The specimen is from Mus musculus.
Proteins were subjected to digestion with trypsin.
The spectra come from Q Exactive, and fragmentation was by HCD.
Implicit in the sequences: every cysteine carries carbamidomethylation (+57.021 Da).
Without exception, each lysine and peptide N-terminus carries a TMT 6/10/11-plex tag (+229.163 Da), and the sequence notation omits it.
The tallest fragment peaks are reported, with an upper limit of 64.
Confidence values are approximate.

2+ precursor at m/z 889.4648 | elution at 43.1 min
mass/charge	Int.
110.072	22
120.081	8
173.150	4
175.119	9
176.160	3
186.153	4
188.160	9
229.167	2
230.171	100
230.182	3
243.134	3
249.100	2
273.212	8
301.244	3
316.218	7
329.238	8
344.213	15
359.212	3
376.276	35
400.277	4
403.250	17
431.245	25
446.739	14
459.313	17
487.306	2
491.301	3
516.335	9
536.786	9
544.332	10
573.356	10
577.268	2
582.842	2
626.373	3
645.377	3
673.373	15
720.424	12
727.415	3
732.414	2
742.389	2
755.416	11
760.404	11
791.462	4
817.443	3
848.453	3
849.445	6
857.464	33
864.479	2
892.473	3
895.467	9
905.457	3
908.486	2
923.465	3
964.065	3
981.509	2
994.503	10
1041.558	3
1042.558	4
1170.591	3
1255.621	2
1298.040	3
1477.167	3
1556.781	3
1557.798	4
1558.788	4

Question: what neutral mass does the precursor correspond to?
The neutral mass is 1776.915 Da, from (m/z − 1.00728) × 2.

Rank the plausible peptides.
{"NSLESYAFNM(ox)K": "99%"}

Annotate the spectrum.
376.276 y1, 344.213 b1, 431.245 b2, 544.332 b3, 673.373 b4, 760.404 b5, 923.465 b6, 994.503 b7, 1255.621 b9, 459.313 y2-CH4SO, 573.356 y3-CH4SO, 720.424 y4-CH4SO, 791.462 y5-CH4SO, 1041.558 y7-CH4SO, 742.389 b5-H2O, 905.457 b6-H2O, 316.218 a1, 403.250 a2, 516.335 a3, 645.377 a4, 732.414 a5, 895.467 a6, 857.464 precursor-CH4SO++, 120.081 immonium F, 230.171 cleaved tag